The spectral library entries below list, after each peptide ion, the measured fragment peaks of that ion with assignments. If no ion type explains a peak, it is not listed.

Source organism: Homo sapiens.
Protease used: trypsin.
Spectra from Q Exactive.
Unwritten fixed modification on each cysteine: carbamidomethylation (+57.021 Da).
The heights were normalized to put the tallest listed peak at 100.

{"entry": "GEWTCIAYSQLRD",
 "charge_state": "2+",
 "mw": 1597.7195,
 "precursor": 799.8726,
 "ions": [[101.072, 16, "Imm-Q"], [133.044, 17, "Imm-C(cam)"], [136.076, 25, "Imm-Y"], [159.077, 19, "a2"], [159.092, 100, "Imm-W"], [187.072, 8, "b2"], [274.121, 13, "int. CI"], [618.322, 21, "y5"], [781.384, 24, "y6"], [852.423, 54, "y7"], [965.508, 21, "y8"], [1125.542, 29, "y9"], [1226.583, 13, "y10"], [1227.593, 14, "y10 isotope"]]}
Confidence: 0.99

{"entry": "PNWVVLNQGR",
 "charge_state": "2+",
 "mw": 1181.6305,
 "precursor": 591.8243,
 "ions": [[158.093, 7, "y1-NH3"], [159.092, 15, "Imm-W"], [175.120, 20, "y1"], [184.109, 19, "a2"], [195.077, 8, "b2-NH3"], [212.104, 100, "b2"], [243.110, 6, "int. NQ"], [273.136, 10, "int. NW-CO"], [301.131, 7, "int. NW"], [343.174, 5, "y3-NH3"], [381.158, 10, "b3-NH3"], [398.184, 25, "b3"], [474.244, 13, "y4"], [587.328, 32, "y5"], [686.397, 61, "y6"], [785.466, 41, "y7"], [971.546, 32, "y8"], [1085.588, 14, "y9"]]}
Confidence: 0.99

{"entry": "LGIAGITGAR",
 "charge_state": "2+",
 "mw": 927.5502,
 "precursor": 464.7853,
 "ions": [[143.119, 36, "a2"], [171.113, 34, "b2"], [175.120, 35, "y1"], [284.198, 19, "b3"], [303.179, 15, "y3"], [404.228, 32, "y4"], [574.333, 70, "y6"], [645.371, 100, "y7"], [815.476, 34, "y9"]]}
Confidence: 0.99